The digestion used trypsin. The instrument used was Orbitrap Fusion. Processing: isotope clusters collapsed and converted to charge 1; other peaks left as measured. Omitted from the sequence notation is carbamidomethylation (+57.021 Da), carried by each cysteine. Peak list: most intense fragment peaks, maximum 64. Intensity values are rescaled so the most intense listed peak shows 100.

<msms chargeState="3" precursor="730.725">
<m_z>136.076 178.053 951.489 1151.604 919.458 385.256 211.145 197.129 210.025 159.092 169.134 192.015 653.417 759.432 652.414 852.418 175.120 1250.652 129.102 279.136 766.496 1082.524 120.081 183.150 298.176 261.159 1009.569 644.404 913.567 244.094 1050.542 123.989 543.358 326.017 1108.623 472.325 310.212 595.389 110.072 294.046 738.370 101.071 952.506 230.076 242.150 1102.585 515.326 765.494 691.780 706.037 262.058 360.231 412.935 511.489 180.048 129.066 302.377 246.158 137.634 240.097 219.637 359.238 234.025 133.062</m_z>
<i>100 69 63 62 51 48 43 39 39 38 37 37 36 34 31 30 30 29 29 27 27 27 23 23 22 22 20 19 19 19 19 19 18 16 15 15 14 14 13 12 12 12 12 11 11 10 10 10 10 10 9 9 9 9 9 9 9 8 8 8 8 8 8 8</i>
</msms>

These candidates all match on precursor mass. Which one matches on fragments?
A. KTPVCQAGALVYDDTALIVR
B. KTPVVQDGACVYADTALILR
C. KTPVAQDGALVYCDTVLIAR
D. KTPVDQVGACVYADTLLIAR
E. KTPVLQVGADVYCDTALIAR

Option E: KTPVLQVGADVYCDTALIAR.

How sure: high, 99%
Labelled peaks: 101.071 [imm(Q)] | 136.076 [imm(Y)] | 175.120 [y1] | 244.094 [int(GAD)] | 246.158 [y2] | 298.176 [int(TPV)] | 310.212 [int(PVL)] | 359.238 [y3] | 472.325 [y4] | 543.358 [y5] | 644.404 [y6] | 759.432 [y7] | 766.496 [b7] | 919.458 [y8] | 1009.569 [b10] | 1082.524 [y9] | 1108.623 [b11]